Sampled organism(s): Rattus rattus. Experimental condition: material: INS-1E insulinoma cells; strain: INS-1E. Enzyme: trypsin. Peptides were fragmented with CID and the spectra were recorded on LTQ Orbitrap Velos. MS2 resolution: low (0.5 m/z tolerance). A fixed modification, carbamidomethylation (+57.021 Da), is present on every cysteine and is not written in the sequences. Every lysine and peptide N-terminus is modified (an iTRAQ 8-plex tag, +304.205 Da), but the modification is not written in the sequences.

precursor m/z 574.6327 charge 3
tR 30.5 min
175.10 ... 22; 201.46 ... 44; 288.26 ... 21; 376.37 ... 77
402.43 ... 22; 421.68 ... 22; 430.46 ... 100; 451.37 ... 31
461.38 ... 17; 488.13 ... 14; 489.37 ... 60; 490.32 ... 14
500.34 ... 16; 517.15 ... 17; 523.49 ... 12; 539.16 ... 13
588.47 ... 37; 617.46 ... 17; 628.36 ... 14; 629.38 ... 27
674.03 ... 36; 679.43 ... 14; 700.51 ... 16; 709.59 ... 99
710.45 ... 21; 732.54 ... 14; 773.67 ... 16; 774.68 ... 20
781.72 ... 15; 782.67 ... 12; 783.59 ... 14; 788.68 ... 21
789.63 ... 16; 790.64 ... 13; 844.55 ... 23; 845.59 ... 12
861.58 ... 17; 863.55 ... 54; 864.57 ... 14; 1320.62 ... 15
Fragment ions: y1 +R 175.10; y3 +AR 402.43; y4 +D 517.15; y7 2+ +NVE 430.46; y8 2+ +D 488.13; y10 2+ +VC 617.46; y11 2+ +L 674.03; b1 +A 376.37; b3 +LV 588.47; b5 +CD 863.55; b7 2+ +NV 539.16; b9 +ED 1320.62; b11 2+ +AR 774.68; y4-NH3 500.34; y5-H2O 628.36; y5-NH3 629.38; a2 461.38; b2 or b6 2+ 489.37; b5 13C 864.57
Best match: ALVCDNVEDARR
Reliability: 99%
Modifications: only the fixed ones
Calculated mass: 1720.8833 Da
Matched intensity: 56%
Backbone bonds with an ion: 9 of 11
Observed mass: 1720.876 Da
Peptide ends: one end was not made by the enzyme